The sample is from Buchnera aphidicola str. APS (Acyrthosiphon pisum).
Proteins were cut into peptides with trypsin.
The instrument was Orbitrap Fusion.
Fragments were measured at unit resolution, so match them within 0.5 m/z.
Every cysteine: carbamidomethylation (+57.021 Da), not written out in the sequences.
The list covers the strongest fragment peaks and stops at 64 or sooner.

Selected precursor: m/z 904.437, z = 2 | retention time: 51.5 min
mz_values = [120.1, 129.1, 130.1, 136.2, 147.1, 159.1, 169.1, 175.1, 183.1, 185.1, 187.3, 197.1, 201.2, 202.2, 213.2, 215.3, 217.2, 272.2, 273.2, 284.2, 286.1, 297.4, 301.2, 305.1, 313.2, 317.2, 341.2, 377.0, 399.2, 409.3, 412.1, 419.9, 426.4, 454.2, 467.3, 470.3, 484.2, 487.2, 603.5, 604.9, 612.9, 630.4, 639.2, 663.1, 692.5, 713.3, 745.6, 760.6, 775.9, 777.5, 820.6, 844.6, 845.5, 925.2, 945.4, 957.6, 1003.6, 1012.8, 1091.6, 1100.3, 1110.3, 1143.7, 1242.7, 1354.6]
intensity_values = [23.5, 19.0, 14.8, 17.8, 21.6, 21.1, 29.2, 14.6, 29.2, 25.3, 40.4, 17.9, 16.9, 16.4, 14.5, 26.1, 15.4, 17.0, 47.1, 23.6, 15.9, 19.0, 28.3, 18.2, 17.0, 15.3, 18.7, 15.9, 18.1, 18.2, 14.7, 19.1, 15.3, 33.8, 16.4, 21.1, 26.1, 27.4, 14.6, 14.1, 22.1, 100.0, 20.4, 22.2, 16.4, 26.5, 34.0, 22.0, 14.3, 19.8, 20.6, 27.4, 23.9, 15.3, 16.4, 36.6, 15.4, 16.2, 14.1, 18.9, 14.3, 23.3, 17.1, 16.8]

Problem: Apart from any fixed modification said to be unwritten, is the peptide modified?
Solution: Nope.

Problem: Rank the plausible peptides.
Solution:
#1 NWNSYWLVDPLDGTK (prob. 0.99)

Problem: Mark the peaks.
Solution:
| m/z | ion |
|---|---|
| 630.4 | y_6 |
| 273.2 | a_2 |
| 957.6 | y_9 |
| 745.6 | y_7 |
| 301.2 | b_2 |
| 844.6 | y_8 |
| 484.2 | b_4-H2O |
| 284.2 | b_2-NH3 |
| 1143.7 | y_10 |
| 147.1 | y_1 |
| 159.1 | imm(W) |
| 129.1 | y_1-H2O |
| 305.1 | y_3 |
| 136.2 | imm(Y) |

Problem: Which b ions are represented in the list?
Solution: b2.

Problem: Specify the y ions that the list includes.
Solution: y1, y3, y6, y7, y8, y9 and y10.

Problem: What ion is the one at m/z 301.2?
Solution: The peak at m/z 301.2 belongs to b_2, i.e. the first 2 residues (NW), charge 1+.